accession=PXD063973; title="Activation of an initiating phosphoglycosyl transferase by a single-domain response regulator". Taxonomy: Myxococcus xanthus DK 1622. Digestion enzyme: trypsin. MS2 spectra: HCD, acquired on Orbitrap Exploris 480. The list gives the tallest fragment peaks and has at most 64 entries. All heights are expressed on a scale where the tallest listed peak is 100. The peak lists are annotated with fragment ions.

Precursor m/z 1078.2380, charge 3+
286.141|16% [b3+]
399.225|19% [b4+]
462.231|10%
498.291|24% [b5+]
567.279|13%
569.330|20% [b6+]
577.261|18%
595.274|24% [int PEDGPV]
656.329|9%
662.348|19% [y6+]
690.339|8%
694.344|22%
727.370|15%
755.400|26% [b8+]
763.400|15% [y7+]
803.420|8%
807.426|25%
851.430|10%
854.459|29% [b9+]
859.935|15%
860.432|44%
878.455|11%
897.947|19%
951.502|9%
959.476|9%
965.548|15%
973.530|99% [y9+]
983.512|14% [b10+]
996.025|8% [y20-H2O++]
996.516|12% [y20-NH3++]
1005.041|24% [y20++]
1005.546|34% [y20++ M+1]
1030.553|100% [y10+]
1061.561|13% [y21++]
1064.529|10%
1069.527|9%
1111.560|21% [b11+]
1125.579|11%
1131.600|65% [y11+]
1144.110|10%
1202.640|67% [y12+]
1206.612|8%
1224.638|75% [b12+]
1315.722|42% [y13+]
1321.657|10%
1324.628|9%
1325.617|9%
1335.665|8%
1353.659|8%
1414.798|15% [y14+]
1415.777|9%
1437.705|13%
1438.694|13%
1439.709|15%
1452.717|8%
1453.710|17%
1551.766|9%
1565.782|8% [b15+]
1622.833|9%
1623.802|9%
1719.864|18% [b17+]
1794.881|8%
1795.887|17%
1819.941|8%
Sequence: GVELVAGEVEQLPEDGPVVIATGPLTSDALTR [99%]
Precursor error: +1.5 ppm; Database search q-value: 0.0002; From protein: Methylenetetrahydrofolate--tRNA-(uracil-5-)-methyltransferase TrmFO (trmFO, Q9S449); Location: 117-148; Specificity: one end was not made by the enzyme; Order taken from the database: G1-E3, G7-E8, P13-D15, G16-P17, P24-L25, S27-R32